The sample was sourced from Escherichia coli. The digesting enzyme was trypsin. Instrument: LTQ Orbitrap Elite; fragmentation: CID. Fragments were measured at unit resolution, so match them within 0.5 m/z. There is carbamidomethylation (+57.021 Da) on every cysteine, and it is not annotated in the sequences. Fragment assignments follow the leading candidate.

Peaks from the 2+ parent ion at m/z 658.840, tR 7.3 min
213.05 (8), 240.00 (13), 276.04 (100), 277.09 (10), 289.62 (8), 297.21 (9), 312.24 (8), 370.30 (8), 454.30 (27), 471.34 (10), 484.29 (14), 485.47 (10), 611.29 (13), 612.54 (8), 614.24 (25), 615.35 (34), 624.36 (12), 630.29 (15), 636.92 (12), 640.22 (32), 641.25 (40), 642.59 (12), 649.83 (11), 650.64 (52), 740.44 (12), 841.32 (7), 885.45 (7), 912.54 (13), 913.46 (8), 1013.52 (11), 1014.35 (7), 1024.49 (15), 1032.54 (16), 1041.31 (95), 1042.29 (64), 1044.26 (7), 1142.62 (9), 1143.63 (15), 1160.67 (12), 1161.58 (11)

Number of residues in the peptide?
11 residues long.

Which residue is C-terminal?
It is arginine (R).

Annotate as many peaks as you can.
y(2) at 276.04 | y(5)++ at 289.62 | y(9) at 1032.54 | y(10) at 1160.67 | b(4) at 484.29 | b(6) at 740.44 | b(7) at 841.32 | b(8) at 912.54 | b(10) at 1142.62 | y(10)-NH3 at 1143.63 | b(9)-NH3 at 1024.49 | a(9) at 1013.52 | parent-H2O++ at 649.83 | b(8) isotope at 913.46 | y(10) isotope at 1161.58

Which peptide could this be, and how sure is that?
RQAQQQTAETR (very high)

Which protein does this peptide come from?
Ribonuclease E (rne, P21513), residues 644 to 654.

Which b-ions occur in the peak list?
b4, b6, b7, b8 and b10.